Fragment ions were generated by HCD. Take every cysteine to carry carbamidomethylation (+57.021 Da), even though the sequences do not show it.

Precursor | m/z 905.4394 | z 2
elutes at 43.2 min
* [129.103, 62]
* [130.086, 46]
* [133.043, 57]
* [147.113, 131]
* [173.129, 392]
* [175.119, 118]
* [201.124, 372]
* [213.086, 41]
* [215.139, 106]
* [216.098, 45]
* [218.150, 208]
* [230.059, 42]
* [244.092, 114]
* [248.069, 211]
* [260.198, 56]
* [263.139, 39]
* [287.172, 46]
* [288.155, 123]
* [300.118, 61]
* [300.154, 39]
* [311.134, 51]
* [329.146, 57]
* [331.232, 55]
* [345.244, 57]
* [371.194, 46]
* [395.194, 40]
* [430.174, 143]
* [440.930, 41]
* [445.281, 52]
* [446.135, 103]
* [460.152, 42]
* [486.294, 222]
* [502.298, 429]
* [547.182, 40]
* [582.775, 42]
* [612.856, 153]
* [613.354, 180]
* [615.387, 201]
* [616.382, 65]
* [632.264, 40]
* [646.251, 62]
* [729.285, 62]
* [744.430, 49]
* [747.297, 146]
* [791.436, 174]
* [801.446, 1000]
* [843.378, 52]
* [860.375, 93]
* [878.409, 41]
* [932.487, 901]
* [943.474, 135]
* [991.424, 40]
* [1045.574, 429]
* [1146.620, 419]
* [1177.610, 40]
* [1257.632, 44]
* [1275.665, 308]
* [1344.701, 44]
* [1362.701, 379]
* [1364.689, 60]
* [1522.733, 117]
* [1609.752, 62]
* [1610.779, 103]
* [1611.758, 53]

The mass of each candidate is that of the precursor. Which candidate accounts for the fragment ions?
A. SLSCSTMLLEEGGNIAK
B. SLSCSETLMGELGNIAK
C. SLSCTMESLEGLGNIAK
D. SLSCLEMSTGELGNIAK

B fits best. Matched b and y ions by option: 11 for A, 17 for B, 12 for C and 13 for D.

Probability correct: 99%
Fragment assignments:
- 801.45: y8+
- 932.49: y9+
- 1045.57: y10+
- 502.30: y5+
- 1146.62: y11+
- 173.13: a2+
- 1362.70: y13+
- 201.12: b2+
- 1275.67: y12+
- 248.07: int SC
- 218.15: y2+
- 615.39: y6+
- 747.30: b7-H2O+
- 430.17: b4-H2O+
- 147.11: y1+
- 288.16: b3+
- 1522.73: y14+
- 215.14: int TL
- 860.38: b8-H2O+
- 129.10: y1-H2O+
- 646.25: b6-H2O+
- 1609.75: y15+
- 133.04: imm(C(cam))
- 331.23: y3+
- 445.28: y4+
- 744.43: y7+
- 130.09: y1-NH3+
- 1257.63: y12-H2O+
- 1344.70: y13-H2O+
- 230.06: int SC-H2O
- 991.42: b9-H2O+
- 300.15: int GEL